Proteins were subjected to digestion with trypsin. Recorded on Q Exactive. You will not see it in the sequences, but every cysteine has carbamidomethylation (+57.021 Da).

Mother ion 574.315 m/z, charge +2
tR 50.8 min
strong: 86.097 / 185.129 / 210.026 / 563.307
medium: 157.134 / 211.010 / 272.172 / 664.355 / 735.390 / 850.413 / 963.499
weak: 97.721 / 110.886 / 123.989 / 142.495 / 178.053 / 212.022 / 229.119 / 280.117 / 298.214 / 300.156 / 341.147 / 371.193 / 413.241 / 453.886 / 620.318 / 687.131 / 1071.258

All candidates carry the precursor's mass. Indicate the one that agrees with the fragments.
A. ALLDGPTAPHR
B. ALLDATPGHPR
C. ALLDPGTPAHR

Best fit: B

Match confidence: very strong
Peak assignments: y2 = 272.17; y5 = 563.31; y6 = 664.36; y7 = 735.39; y8 = 850.41; y9 = 963.50; b2 = 185.13; b3 = 298.21; b4 = 413.24; a2 = 157.13; internal LD = 229.12; internal LDA = 300.16; immonium L/I = 86.10